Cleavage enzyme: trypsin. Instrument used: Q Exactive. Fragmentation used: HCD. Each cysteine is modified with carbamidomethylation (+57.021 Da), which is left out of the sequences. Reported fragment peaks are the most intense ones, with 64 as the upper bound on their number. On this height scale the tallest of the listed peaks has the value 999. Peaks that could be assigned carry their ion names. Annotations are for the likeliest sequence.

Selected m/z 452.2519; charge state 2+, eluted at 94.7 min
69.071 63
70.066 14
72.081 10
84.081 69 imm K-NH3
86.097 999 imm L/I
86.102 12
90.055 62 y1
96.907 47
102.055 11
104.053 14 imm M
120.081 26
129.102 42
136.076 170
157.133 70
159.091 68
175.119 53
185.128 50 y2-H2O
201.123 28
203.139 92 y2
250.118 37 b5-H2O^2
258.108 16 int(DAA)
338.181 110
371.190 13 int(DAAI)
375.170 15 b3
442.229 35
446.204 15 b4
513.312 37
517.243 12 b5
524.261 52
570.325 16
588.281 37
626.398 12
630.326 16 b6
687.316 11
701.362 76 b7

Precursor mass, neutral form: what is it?
From (m/z − 1.00728) × 2 we get 902.489 Da.

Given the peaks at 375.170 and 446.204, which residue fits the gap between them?
The residue mass of alanine (A) is 71.037, which matches the gap of 71.034.

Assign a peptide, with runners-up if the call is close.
{"MKDAAIAIA": "99%"}

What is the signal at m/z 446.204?
The signal at m/z 446.204 corresponds to b4, namely the first 4 residues (MKDA), charge 1+.